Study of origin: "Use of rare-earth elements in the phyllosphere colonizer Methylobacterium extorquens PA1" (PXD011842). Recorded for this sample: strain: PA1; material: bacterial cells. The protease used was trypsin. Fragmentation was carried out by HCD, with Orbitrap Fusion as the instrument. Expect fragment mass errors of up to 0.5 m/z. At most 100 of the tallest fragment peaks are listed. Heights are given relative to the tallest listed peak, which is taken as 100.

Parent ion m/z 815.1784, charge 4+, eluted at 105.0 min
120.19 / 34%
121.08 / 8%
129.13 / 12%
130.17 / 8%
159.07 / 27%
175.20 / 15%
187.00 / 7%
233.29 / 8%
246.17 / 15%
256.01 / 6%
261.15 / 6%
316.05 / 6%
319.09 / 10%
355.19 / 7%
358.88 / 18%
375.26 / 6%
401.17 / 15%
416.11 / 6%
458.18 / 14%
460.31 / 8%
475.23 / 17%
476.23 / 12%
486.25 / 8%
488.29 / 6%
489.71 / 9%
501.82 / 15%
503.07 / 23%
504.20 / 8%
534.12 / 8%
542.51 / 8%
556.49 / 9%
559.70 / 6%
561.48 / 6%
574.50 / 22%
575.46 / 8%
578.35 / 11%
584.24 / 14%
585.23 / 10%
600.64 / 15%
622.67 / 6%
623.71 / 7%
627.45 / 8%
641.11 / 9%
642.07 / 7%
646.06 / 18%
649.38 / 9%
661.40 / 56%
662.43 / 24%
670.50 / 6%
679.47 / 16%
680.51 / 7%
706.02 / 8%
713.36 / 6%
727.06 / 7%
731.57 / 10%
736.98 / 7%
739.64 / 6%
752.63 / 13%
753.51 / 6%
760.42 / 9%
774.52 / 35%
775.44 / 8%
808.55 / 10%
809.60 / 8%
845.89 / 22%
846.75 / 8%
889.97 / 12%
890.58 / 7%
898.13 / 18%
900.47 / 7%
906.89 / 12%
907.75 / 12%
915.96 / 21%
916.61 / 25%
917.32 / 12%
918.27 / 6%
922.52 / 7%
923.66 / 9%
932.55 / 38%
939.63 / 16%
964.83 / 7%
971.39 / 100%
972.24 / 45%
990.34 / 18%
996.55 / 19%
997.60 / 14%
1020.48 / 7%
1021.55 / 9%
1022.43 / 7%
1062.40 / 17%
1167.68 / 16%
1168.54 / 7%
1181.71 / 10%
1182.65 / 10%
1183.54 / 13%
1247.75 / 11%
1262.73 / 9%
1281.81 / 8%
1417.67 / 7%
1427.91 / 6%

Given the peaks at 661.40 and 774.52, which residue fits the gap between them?
Peak-to-peak difference 113.12; matches leucine or isoleucine (L/I), residue mass 113.08.

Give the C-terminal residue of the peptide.
Arginine, i.e. R.

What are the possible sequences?
1. KVFGSTEGTIFLFPASGTGIWESALSNTLAR (0.99)

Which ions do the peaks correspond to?
175.20 y1
246.17 y2
460.31 y4
574.50 y5
661.40 y6
774.52 y7
932.55 y9
1247.75 y11
1417.67 y13
915.96 y18^2
375.26 b3
1020.48 b10
1167.68 b11
641.11 b12^2
1427.91 b13
890.58 b9-NH3
1262.73 b12-H2O
120.19 imm. F
159.07 imm. W
575.46 y5 isotope
662.43 y6 isotope
775.44 y7 isotope
1168.54 b11 isotope

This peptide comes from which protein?
Serine--glyoxylate aminotransferase (KEC54_10185, A0AAX3WMZ9), residues 53 to 83.

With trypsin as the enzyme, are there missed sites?
Number missed: 1, directly after K1.

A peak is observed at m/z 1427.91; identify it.
The peak at m/z 1427.91 is the ion b13, which here means the first 13 residues (KVFGSTEGTIFLF), charge 1+.

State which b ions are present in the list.
b3, b10, b11, b12 and b13.